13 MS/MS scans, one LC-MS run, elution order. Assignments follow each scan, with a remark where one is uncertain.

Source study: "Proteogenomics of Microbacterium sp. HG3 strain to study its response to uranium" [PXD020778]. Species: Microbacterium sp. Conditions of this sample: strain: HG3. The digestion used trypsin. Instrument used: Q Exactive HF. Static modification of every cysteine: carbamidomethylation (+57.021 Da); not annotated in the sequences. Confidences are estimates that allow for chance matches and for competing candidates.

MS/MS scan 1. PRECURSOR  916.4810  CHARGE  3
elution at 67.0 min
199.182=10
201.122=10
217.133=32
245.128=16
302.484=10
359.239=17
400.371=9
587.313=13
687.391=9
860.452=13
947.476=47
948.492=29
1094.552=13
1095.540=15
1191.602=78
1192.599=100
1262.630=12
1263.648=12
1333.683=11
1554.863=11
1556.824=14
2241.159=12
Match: LGYSGLSHLKQEVAAPFSSSVSPEVR with an M+2 precursor 90%
Cleavages seen: 7 of 25
Annotated peaks:
| m/z | ion |
|---|---|
| 587.313 | y5 |
| 860.452 | y8 |
| 947.476 | y9 |
| 1094.552 | y10 |
| 1191.602 | y11 |
| 1262.630 | y12 |
| 1333.683 | y13 |
| 1192.599 | y11 isotope |

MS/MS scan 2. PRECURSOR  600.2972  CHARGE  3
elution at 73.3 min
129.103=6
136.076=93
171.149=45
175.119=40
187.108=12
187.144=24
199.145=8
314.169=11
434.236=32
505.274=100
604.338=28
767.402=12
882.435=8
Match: VVEVEDATADYVASATR with an M+3 precursor 90%
Cleavages seen: 7 of 16
Annotated peaks:
| m/z | ion |
|---|---|
| 175.119 | y1 |
| 434.236 | y4 |
| 505.274 | y5 |
| 604.338 | y6 |
| 767.402 | y7 |
| 882.435 | y8 |
| 199.145 | b2 |
| 171.149 | a2 |
| 136.076 | imm. Y |

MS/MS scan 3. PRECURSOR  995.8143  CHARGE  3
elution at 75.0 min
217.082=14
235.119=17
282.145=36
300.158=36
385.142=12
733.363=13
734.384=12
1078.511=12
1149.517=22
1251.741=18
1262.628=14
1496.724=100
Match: EAVADTDATVSTVEVPHLATEDGLEAGMR with an M+1 precursor 60%; something unlisted 40%
Annotated peaks:
| m/z | ion |
|---|---|
| 733.363 | y7 |
| 1149.517 | y11 |
| 1262.628 | y12 |
| 1496.724 | y14 |
| 300.158 | b3 |
| 282.145 | b3-H2O |
| 217.082 | int(DT) |
| 235.119 | int(PH) |

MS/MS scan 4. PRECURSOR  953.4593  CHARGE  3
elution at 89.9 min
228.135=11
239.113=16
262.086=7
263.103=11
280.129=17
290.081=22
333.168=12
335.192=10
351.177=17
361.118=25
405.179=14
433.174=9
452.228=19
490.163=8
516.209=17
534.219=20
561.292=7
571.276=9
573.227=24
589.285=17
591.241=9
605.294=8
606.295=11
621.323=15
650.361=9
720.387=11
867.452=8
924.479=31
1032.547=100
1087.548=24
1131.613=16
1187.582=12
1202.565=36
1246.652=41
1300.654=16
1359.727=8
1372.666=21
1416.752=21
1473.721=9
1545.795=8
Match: NVHTHPTLSEALQ(deam)EGFHGLAGHMINF 45%; NVHTHPTLSEALQEGFHGLAGHMINF with an M+1 precursor 30%; something unlisted 25%
Annotated peaks (first sequence):
| m/z | ion |
|---|---|
| 280.129 | y2 |
| 1372.666 | y25 2+ |
| 351.177 | b3 |
| 452.228 | b4 |
| 589.285 | b5 |
| 1187.582 | b11 |
| 1300.654 | b12 |
| 263.103 | y2-NH3 |
| 333.168 | b3-H2O |
| 571.276 | b5-H2O |
| 561.292 | a5 |

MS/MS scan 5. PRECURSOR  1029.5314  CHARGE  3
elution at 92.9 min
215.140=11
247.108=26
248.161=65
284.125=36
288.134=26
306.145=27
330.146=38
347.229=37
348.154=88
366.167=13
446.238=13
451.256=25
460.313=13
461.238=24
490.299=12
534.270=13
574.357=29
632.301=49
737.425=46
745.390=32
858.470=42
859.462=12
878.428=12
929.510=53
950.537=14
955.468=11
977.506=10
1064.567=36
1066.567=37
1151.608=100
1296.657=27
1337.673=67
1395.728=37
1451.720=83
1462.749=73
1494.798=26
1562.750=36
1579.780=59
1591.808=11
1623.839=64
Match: FGTLVANDHIDLVVEPGEIHALLGENGAGK with an M+1 precursor 90%
Cleavages seen: 12 of 29
Annotated peaks:
| m/z | ion |
|---|---|
| 446.238 | y5 |
| 632.301 | y7 |
| 745.390 | y8 |
| 858.470 | y9 |
| 929.510 | y10 |
| 1066.567 | y11 |
| 1591.808 | y16 |
| 306.145 | b3 |
| 955.468 | b9 |
| 1296.657 | b12 |
| 1395.728 | b13 |
| 1494.798 | b14 |
| 1623.839 | b15 |
| 288.134 | b3-H2O |
| 284.125 | int(EPG) |
| 534.270 | int(PGEIH) |

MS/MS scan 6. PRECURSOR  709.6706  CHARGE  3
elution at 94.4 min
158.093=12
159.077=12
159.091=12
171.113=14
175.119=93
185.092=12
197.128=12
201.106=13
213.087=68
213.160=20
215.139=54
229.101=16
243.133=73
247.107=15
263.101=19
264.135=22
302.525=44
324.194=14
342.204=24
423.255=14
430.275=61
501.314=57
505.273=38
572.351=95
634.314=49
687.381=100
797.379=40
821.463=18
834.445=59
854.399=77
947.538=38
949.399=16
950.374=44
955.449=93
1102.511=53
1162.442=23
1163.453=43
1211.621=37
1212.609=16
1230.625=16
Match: QYFEHFDPDLFDAAALAR with an M+1 precursor 90%
Cleavages seen: 7 of 17
Annotated peaks:
| m/z | ion |
|---|---|
| 175.119 | y1 |
| 430.275 | y4 |
| 501.314 | y5 |
| 572.351 | y6 |
| 687.381 | y7 |
| 834.445 | y8 |
| 947.538 | y9 |
| 158.093 | y1-NH3 |
| 949.399 | b7-H2O |
| 950.374 | b7-NH3 |
| 1162.442 | b9-NH3 |
| 264.135 | a2 |
| 185.092 | int(DP-CO) |
| 213.087 | int(DP) |
| 263.101 | int(FD) |
| 1163.453 | b9-NH3 isotope |

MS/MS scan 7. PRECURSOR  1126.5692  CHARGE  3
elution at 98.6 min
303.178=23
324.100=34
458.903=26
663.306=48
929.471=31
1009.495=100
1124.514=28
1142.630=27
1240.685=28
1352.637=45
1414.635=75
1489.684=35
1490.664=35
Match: TRSELGGLDVLVLNAGYQHDIDGFASLETER with an M+2 precursor 55%; something unlisted 45%
Annotated peaks:
| m/z | ion |
|---|---|
| 1009.495 | y9 |
| 1124.514 | y10 |
| 1352.637 | y12 |
| 1489.684 | y13 |
| 929.471 | b9 |
| 1240.685 | b12 |

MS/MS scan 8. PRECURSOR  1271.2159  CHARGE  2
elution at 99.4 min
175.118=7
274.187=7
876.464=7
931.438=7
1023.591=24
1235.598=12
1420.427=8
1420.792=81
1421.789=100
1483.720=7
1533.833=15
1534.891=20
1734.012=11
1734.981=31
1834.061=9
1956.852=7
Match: IATFGAFVSLLPGKDGLLHVTEVR with an M+1 precursor 60%; something unlisted 40%
Annotated peaks:
| m/z | ion |
|---|---|
| 175.118 | y1 |
| 274.187 | y2 |
| 1023.591 | y9 |
| 1420.792 | y13 |
| 876.464 | b9-H2O |
| 1421.789 | y13 isotope |

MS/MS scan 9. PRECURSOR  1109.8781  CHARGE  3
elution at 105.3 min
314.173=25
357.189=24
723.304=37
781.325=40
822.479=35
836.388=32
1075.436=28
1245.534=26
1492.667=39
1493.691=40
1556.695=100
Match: ALEYMDLIPGTPLKEVPVDAVFM(ox)GSCTNSR with an M+1 precursor 60%; something unlisted 40%
Annotated peaks:
| m/z | ion |
|---|---|
| 781.325 | y7 |
| 1075.436 | y9 |
| 1245.534 | y11 |
| 1556.695 | y14 |
| 314.173 | b3 |
| 723.304 | b6 |
| 836.388 | b7 |

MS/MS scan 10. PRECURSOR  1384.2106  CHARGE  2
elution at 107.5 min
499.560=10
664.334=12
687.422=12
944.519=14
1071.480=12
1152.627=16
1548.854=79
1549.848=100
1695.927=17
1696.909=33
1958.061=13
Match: AFDYLAENFFPVTVHAGEAAGLASIR with an M+1 precursor 60%; something unlisted 40%
Annotated peaks:
| m/z | ion |
|---|---|
| 687.422 | y7 |
| 944.519 | y10 |
| 1152.627 | y12 |
| 1548.854 | y16 |
| 1695.927 | y17 |
| 1071.480 | b9 |
| 1549.848 | y16 isotope |

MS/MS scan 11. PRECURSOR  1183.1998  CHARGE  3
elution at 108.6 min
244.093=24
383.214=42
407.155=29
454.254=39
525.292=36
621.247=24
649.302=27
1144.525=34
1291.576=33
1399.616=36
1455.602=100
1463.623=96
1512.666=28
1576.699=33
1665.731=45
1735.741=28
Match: DAGYDVADYRDVDPLFGTLGDFDDM(ox)LEAAHAR with an M+1 precursor 90%
Cleavages seen: 12 of 31
Annotated peaks:
| m/z | ion |
|---|---|
| 383.214 | y3 |
| 454.254 | y4 |
| 525.292 | y5 |
| 1144.525 | y10 |
| 1291.576 | y11 |
| 1463.623 | y13 |
| 1576.699 | y14 |
| 244.093 | b3 |
| 407.155 | b4 |
| 621.247 | b6 |
| 1455.602 | b13 |
| 1665.731 | b15 |
| 1399.616 | y13-CH4SO |

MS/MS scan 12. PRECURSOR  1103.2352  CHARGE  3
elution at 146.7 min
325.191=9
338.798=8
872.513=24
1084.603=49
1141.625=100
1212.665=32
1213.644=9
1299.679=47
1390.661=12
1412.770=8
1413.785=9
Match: DKDSILADTMEAVIGATYLSAGPDAATELVLR with an M+1 precursor 60%; something unlisted 40%
Annotated peaks:
| m/z | ion |
|---|---|
| 872.513 | y8 |
| 1084.603 | y10 |
| 1141.625 | y11 |
| 1212.665 | y12 |
| 1299.679 | y13 |
| 1412.770 | y14 |
| 1413.785 | y14 isotope |

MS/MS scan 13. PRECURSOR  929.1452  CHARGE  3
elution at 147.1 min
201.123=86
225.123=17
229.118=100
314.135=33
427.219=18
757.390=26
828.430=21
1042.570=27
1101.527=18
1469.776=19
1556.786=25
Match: DLLDDVIDATGVEVDELSVAPTLEVR with an M+2 precursor 40%; something unlisted 60%
Annotated peaks:
| m/z | ion |
|---|---|
| 1556.786 | y14 |
| 229.118 | b2 |
| 201.123 | a2 |